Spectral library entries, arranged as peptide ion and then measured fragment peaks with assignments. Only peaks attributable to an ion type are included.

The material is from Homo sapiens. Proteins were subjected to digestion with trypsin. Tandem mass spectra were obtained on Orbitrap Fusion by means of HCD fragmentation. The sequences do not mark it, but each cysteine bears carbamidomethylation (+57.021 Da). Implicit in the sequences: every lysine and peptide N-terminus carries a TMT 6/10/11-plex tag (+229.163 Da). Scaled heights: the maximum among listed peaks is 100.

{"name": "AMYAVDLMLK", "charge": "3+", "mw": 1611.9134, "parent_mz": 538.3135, "productMz": [880.444, 489.360, 376.276, 666.349, 620.401, 595.312, 993.528, 432.248, 230.170, 765.417, 848.513, 104.053, 215.103, 733.485, 217.137, 301.207, 201.124, 638.354, 286.140, 136.076, 229.119, 245.131, 1124.567, 737.424, 567.316, 171.112, 143.118, 965.534, 359.247], "height": [100, 82, 64, 61, 39, 25, 20, 10, 10, 10, 9, 9, 8, 7, 6, 4, 4, 4, 3, 3, 3, 2, 2, 2, 2, 2, 1, 1, 1], "ion": ["b6", "y2", "y1", "b4", "y3", "b3", "b7", "b2", "whole tag", "b5", "y5", "imm(M)", "internal-VD", "y4", "internal-LM-CO", "b1", "internal-DL-CO", "a4", "internal-AVD", "imm(Y)", "internal-DL", "internal-LM", "b8", "a5", "a3", "internal-AV", "internal-AV-CO", "a7", "y1-NH3"]}
Match confidence: very high

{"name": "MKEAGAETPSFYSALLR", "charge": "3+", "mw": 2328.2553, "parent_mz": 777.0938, "productMz": [1053.574, 638.853, 588.329, 956.517, 175.119, 230.170, 523.808, 771.090, 424.259, 730.895, 722.423, 804.430, 869.490, 488.289, 1175.652, 1276.700, 559.357, 1283.666, 459.779, 721.891, 955.991, 629.848, 1411.723, 120.081, 795.423, 985.538, 920.472, 1354.710, 1482.756, 929.479, 527.291, 964.992, 885.963, 136.076, 985.036, 1046.612, 361.211, 185.092, 1021.532], "height": [100, 77, 76, 33, 33, 32, 26, 26, 24, 21, 20, 20, 17, 16, 15, 14, 13, 13, 13, 12, 12, 12, 11, 11, 10, 10, 10, 10, 10, 9, 9, 8, 8, 8, 7, 7, 6, 6, 6], "ion": ["y9", "b8++", "b7++", "y8", "y1", "whole tag", "b6++", "parent-H2O+++", "b3++", "b10++", "y6", "b11++", "y7", "b5++", "b7", "b8", "y5", "y11", "b4++", "b10-H2O++", "b14-H2O++", "b8-H2O++", "y13", "imm(F)", "b11-H2O++", "y16++ 13C", "b13-H2O++", "y12", "y14", "b13++", "y9++", "b14++", "b12++", "imm(Y)", "y16++", "b6", "b1", "internal-PS", "b15++"]}
Match confidence: very high

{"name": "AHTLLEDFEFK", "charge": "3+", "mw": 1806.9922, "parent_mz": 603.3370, "productMz": [523.344, 652.392, 376.276, 505.280, 326.703, 539.314, 270.160, 799.456, 914.482, 1043.527, 120.081, 1009.551, 438.266, 261.155, 634.381, 230.170, 383.244, 317.697, 765.484, 447.766, 521.303, 1156.614, 1025.514, 358.161, 894.527, 496.272, 219.637, 277.118, 624.404, 243.134], "height": [100, 85, 63, 63, 39, 35, 34, 33, 32, 23, 22, 20, 20, 20, 19, 19, 18, 17, 16, 14, 13, 10, 10, 9, 8, 7, 6, 5, 5, 4], "ion": ["y2", "b4", "y1", "b7++", "b4++", "b3", "b3++", "y4", "y5", "y6", "imm(F)", "b7", "b2", "b3-H2O++", "b4-H2O", "whole tag", "b5++", "b4-H2O++", "b5", "b6++", "b3-H2O", "b8", "y6-H2O", "internal-LED", "b6", "b7-H2O++", "b2++", "internal-FE", "a4", "internal-LE"]}
Match confidence: very high

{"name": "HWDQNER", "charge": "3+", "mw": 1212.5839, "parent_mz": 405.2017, "productMz": [159.092, 367.229, 230.170, 339.234, 661.290, 175.119, 529.236, 110.071, 546.263, 418.204, 334.671, 668.337, 184.118, 304.161, 401.177, 277.158, 158.092, 847.370, 244.093, 528.253, 644.263, 112.087, 286.150, 101.071, 553.308, 399.198, 643.278, 287.135], "height": [100, 76, 62, 34, 31, 30, 29, 28, 27, 17, 17, 12, 10, 8, 7, 5, 5, 5, 5, 5, 5, 4, 4, 3, 3, 2, 2, 2], "ion": ["imm(W)", "b1", "whole tag", "a1", "y5", "y1", "y4-NH3", "imm(H)", "y4", "y3", "b3++", "b3", "b1++", "y2", "y3-NH3", "b2++", "y1-NH3", "y6", "internal-DQ", "y4-H2O", "y5-NH3", "imm(R-NH3)", "y2-H2O", "imm(Q)", "b2", "parent-H2O+++", "y5-H2O", "y2-NH3"]}
Match confidence: very high